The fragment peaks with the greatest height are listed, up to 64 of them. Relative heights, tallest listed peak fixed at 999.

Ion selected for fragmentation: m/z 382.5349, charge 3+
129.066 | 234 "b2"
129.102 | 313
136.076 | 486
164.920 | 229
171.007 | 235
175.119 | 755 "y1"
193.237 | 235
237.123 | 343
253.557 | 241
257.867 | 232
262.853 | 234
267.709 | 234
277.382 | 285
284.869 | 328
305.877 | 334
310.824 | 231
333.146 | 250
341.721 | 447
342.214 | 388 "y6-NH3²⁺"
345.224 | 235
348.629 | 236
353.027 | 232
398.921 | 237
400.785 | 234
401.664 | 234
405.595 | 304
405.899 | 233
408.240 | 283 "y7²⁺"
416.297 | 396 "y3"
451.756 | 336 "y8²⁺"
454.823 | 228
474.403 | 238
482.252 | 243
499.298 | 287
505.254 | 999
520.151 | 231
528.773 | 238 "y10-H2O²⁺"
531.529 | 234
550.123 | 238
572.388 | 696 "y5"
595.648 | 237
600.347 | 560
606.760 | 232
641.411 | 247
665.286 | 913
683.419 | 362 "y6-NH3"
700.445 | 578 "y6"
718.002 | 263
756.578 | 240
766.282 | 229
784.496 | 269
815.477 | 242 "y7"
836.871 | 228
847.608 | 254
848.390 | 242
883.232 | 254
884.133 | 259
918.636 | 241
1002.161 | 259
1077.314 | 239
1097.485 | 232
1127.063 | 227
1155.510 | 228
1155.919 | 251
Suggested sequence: AGDSDQGVLKR
Probability: 99%
Elemental formula: C46H80N16O18
Theoretical neutral mass: 1144.5836 Da
Matched intensity: 23%
Bonds covered: 7 of 10

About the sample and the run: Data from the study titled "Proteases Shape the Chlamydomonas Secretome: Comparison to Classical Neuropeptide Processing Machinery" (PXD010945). Sample from Chlamydomonas reinhardtii. Experimental condition: material: soluble secretome of mating gametes; extract: SDS-PAGE gel slice, tryptic digest. The protease used was trypsin. Data acquired on Orbitrap Fusion.